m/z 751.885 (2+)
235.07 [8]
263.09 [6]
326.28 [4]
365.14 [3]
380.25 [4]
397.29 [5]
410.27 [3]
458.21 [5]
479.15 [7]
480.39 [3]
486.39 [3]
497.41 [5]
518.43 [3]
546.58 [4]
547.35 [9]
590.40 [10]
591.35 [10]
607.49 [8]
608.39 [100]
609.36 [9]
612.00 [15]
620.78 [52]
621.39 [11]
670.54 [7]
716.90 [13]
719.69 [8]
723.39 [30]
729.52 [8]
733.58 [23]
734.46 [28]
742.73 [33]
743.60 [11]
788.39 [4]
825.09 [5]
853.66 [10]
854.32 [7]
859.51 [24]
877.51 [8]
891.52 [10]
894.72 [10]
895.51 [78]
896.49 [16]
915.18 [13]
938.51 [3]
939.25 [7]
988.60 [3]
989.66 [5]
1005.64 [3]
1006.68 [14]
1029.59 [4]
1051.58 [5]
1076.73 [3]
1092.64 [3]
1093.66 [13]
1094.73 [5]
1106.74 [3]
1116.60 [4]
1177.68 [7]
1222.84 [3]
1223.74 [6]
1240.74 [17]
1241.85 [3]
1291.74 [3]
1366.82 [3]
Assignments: b2+ 263.09 | y3+ 326.28 | y4-NH3+ 380.25 | y4+ 397.29 | b3+ 410.27 | b4-H2O+ 479.15 | b4+ 497.41 | y10++ 547.35 | y6-H2O+ 590.40 | y6+ 608.39 | y6+ isotope 609.36 | y11-H2O++ 612.00 | y11++ 620.78 | y12++ 670.54 | y7+ 723.39 | precursor-H2O++ 742.73 | y8+ 859.51 | b7-H2O+ 877.51 | b7+ 895.51 | b7+ isotope 896.49 | y9-H2O+ 988.60 | y9-NH3+ 989.66 | y9+ 1006.68 | y10+ 1093.66 | y10+ isotope 1094.73 | b9+ 1106.74 | b10+ 1177.68 | y11-NH3+ 1223.74 | y11+ 1240.74 | y11+ isotope 1241.85 | b11+ 1291.74
Ranking:
- YVFSFK(+8.01)DPNANGK(+8.01) - confident, 99%
Modifications: a heavy SILAC label on K6 and a heavy SILAC label on K13 | Theoretical neutral mass: 1501.7536 Da | Bond coverage: 10 of 12 | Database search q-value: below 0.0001 | Protein match: Uncharacterized lipoprotein SAV2368 (SAV2368, Q99RQ9) | Position in protein: 171-183 | Taxon: Staphylococcus aureus | Precursor neutral mass: 1501.755 Da | Order not fixed by the main ion series: P8-N9, G12-K13

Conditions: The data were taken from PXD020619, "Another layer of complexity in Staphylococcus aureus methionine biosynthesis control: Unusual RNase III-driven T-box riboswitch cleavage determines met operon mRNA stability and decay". Species sampled: Staphylococcus aureus subsp. aureus str. Newman. The sample was digested using trypsin. The fragment scans are low resolution (about ±0.5 m/z).